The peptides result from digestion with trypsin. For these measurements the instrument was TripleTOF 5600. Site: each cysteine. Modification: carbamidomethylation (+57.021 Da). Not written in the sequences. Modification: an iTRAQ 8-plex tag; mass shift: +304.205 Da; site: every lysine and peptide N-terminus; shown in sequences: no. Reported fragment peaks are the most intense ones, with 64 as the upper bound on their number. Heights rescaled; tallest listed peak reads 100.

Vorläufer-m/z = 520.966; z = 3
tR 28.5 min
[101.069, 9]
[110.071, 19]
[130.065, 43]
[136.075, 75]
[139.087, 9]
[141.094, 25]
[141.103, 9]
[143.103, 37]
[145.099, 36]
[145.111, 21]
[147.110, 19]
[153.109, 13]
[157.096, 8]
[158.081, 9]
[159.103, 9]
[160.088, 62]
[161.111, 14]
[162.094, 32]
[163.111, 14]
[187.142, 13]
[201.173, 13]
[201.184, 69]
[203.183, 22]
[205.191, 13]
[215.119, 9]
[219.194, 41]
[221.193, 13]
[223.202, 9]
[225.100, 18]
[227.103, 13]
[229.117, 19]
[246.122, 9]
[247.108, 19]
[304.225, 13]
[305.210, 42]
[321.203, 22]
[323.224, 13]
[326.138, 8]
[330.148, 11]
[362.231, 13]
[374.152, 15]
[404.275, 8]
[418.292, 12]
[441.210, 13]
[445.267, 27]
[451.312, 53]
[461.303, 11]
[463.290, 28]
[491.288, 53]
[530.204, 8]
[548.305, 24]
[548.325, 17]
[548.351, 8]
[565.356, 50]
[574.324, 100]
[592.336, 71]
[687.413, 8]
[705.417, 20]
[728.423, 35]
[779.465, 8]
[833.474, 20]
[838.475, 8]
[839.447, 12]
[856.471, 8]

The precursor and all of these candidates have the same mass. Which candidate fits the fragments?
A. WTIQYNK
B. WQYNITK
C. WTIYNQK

WTIQYNK, labeled A. Matching b and y ions: 8 for A, 2 for B and 5 for C.

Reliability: confident
Assignments: {"101.069": "Q immonium", "136.075": "Y immonium", "305.210": "cleaved tag", "451.312": "y1", "463.290": "a1", "491.288": "b1", "548.325": "y2-NH3", "565.356": "y2", "574.324": "b2-H2O", "592.336": "b2", "687.413": "b3-H2O", "705.417": "b3", "728.423": "y3", "833.474": "b4", "839.447": "y4-NH3", "856.471": "y4"}